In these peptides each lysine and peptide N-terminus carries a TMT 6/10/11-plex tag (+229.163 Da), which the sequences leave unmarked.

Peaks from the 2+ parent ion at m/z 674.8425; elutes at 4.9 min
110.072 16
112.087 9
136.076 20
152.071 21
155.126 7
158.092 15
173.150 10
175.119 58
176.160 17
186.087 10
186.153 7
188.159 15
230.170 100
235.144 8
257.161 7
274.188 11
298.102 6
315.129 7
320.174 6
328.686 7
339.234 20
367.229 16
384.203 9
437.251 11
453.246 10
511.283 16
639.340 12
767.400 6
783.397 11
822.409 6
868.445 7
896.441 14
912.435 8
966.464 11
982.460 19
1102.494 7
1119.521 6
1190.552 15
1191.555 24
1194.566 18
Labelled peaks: nothing assigned
Call: unknown
Precursor neutral mass: 1347.670 Da

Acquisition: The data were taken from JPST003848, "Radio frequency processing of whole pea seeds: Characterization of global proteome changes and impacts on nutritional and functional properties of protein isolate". Sample species: Lathyrus oleraceus subsp. oleraceus. Recorded for this sample: material: seed protein isolate. Enzyme: trypsin. The mass spectrometer used was Q Exactive, with HCD as the fragmentation method.